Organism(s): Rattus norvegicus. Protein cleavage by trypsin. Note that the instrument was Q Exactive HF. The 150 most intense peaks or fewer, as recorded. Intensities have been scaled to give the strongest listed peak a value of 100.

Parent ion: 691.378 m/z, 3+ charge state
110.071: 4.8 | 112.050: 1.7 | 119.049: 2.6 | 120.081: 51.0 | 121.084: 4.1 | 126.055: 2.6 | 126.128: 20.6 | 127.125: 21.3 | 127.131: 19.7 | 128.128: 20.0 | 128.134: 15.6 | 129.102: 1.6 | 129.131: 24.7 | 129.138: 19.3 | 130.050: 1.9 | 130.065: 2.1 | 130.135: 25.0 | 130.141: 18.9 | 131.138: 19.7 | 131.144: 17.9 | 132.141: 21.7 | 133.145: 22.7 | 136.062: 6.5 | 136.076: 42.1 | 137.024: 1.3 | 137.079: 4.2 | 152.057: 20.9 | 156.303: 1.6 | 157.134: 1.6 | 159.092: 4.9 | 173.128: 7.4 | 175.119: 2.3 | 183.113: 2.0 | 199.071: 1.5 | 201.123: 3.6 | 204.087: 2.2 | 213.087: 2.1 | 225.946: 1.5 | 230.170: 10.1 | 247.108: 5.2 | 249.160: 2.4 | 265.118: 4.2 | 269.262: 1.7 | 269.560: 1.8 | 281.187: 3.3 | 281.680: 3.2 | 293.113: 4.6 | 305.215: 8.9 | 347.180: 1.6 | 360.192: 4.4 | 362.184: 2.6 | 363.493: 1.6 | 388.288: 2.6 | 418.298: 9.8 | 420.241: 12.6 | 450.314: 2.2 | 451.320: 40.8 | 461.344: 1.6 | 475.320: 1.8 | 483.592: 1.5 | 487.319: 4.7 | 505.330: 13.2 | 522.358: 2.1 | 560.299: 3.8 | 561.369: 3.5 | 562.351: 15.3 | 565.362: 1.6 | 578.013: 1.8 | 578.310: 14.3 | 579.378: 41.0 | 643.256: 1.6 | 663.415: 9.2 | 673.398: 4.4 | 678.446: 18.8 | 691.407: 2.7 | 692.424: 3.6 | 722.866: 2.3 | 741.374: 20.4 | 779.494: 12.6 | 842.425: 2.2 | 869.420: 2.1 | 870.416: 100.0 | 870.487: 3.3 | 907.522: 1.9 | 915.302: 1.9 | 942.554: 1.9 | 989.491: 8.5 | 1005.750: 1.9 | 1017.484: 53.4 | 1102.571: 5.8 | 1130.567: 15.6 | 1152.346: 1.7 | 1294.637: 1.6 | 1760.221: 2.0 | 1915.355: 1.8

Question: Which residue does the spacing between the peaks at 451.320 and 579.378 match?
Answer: Observed 128.058, residue mass 128.059, matched to glutamine (Q).

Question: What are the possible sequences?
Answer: (+304.21)-N(+0.98)GTYEFLYTVQK(+304.21) (0.99)

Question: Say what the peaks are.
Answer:
451.32  y1
579.38  y2
678.45  y3
779.49  y4
942.55  y5
420.24  b1
578.31  b3
741.37  b4
870.42  b5
1017.48  b6
1130.57  b7
561.37  y2-18
562.35  y2-17
281.68  y2-17^2+
560.30  b3-18
842.43  a5
989.49  a6
1102.57  a7
173.13  int TV-28
183.11  int TV-18
201.12  int TV
247.11  int TY-18
265.12  int TY
293.11  int YE
120.08  F immonium
136.08  Y immonium
305.22  whole tag
126.13  reporter
127.13  reporter
127.13  reporter
128.13  reporter
128.13  reporter
129.13  reporter
129.14  reporter
130.14  reporter
130.14  reporter
131.14  reporter
131.14  reporter
132.14  reporter
133.15  reporter
121.08  F immonium M+1
137.08  Y immonium M+1

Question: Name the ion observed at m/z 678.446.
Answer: m/z 678.446: y3, the last 3 residues (VQK), charge 1+.

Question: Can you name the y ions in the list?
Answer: y1, y2, y3, y4 and y5.

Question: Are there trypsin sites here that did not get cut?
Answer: None were missed.